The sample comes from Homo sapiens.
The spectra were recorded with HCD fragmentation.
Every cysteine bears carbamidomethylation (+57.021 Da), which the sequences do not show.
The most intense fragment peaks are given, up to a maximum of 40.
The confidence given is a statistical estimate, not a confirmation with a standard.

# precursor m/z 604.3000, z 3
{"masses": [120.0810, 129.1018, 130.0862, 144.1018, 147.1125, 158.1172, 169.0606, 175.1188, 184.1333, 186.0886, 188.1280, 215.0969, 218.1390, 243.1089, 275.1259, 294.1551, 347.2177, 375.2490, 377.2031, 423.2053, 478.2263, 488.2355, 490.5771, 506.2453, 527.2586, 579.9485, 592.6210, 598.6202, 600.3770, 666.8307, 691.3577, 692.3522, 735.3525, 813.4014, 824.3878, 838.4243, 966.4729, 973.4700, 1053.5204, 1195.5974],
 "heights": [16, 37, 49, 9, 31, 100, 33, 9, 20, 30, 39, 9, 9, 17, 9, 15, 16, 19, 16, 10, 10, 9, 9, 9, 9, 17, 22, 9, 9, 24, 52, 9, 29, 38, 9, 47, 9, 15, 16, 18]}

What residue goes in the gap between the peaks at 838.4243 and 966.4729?
The gap is 128.0486, which matches glutamine (Q), residue mass 128.0586.

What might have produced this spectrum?
- GQGVHHAASQFGKETEK 90%

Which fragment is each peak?
Imm-F 120.08 | y1-H2O 129.10 | y1-NH3 130.09 | y1 147.11 | b2-NH3 169.06 | b2 186.09 | b3 243.11 | HH internal 275.13 | GVH internal 294.16 | y3 377.20 | b9²⁺ 423.21 | b10-H2O²⁺ 478.23 | y4-H2O 488.24 | y4 506.25 | y9²⁺ 527.26 | parent-NH3³⁺ 598.62 | y12²⁺ 666.83 | y6 691.36 | y13²⁺ 735.35 | y15²⁺ 813.40 | b16-NH3²⁺ 824.39 | y7 838.42 | y8 966.47 | b10 973.47 | y9 1053.52 | y11 1195.60

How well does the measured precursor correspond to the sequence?
Since the calculated m/z is 604.2992, the error works out to +1.3 ppm.